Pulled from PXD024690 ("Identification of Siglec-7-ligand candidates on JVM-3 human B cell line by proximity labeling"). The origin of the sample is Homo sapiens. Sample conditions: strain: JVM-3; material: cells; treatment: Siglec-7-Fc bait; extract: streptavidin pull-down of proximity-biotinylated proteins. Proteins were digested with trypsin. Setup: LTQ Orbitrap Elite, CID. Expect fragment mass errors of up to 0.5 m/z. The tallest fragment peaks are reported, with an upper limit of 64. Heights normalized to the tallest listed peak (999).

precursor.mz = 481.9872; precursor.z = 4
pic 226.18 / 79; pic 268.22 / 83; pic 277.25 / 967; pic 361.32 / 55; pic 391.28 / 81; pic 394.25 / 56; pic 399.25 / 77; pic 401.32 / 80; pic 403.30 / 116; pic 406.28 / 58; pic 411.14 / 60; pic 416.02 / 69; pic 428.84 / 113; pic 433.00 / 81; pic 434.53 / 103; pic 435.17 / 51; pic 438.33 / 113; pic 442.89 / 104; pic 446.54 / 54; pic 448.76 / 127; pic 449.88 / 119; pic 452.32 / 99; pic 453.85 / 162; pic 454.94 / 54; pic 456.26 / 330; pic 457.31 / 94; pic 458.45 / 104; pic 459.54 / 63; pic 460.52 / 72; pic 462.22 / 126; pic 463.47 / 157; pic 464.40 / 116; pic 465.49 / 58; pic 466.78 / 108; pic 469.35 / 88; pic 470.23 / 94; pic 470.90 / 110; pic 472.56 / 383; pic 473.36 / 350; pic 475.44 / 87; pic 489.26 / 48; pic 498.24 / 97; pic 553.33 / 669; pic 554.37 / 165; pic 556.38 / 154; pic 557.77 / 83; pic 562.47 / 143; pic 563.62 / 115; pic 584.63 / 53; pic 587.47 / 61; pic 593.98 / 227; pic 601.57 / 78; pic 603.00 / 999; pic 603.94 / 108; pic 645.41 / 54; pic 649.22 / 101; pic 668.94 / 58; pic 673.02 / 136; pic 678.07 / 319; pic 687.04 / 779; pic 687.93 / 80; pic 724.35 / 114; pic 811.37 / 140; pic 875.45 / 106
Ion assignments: 603.00 (b12++), 277.25 (y5++), 687.04 (b14++), 553.33 (y5), 456.26 (y4), 678.07 (b14-H2O++), 593.98 (b12-H2O++), 554.37 (y5 M+1), 811.37 (b8), 724.35 (b7), 498.24 (b5), 457.31 (y4 M+1), 601.57 (y12++), 399.25 (y3), 587.47 (y18+++), 411.14 (b4), 406.28 (b8++), 361.32 (y7++)
Candidates, best first:
* (+27.99)-HASSSPESPKPAPAPGSHR | likely
* HAS(+27.99)SSPESPKPAPAPGSHR | unlikely
* HASS(+27.99)SPESPKPAPAPGSHR | unlikely
The site of the modification is ambiguous.
Organism: Homo sapiens